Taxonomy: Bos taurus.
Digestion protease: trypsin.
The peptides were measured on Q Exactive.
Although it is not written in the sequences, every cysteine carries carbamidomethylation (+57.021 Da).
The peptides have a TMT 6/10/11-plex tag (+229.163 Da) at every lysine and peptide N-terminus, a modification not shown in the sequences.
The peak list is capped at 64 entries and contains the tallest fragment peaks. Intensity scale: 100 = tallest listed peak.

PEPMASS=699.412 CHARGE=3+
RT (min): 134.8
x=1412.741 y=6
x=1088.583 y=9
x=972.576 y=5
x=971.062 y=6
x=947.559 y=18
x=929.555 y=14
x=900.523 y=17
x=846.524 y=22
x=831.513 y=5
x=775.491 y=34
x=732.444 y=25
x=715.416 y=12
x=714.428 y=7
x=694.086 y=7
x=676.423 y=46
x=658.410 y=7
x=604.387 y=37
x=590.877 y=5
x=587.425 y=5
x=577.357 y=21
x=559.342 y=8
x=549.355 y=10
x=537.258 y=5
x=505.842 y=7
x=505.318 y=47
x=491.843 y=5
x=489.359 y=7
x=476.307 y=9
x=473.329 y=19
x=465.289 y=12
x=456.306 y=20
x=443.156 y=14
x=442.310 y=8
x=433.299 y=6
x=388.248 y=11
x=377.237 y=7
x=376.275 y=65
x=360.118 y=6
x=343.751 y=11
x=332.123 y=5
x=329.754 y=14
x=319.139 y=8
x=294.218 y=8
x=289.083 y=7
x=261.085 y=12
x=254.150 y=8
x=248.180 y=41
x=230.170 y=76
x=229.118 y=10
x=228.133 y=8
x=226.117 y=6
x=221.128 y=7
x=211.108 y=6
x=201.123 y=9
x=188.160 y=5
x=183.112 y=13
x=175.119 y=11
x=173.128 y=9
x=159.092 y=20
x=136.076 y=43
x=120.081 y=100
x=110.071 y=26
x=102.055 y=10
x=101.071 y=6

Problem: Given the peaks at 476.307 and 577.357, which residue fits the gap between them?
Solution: They sit 101.050 apart, and that matches threonine (T) (residue mass 101.048).

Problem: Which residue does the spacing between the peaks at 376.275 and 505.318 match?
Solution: The residue matching the gap of 129.043 is glutamate (E), residue mass 129.043.

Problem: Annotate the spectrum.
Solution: 120.081 -> imm F; 230.170 -> whole tag; 376.275 -> y1; 505.318 -> y2; 676.423 -> b4; 604.387 -> y3; 775.491 -> b5; 732.444 -> y4; 846.524 -> b6; 577.357 -> b3; 183.112 -> int. VT-18; 715.416 -> y4-17; 102.055 -> imm E; 549.355 -> a3; 229.118 -> int. VE; 476.307 -> b2; 173.128 -> int. VT-28; 201.123 -> int. VT; 228.133 -> int. VQ; 559.342 -> b3-18; 319.139 -> int. FGN; 658.410 -> b4-18; 714.428 -> y4-18; 377.237 -> b1; 101.071 -> imm Q; 211.108 -> int. VE-18; 831.513 -> y5

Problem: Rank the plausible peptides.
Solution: FVTVVATFGNVQVEK [0.99]

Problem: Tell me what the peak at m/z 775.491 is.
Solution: The ion observed at m/z 775.491 is b5. It represents the first 5 residues (FVTVV), charge 1+.

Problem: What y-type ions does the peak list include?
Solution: y1, y2, y3, y4 and y5.

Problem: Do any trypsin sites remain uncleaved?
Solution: Count: 0.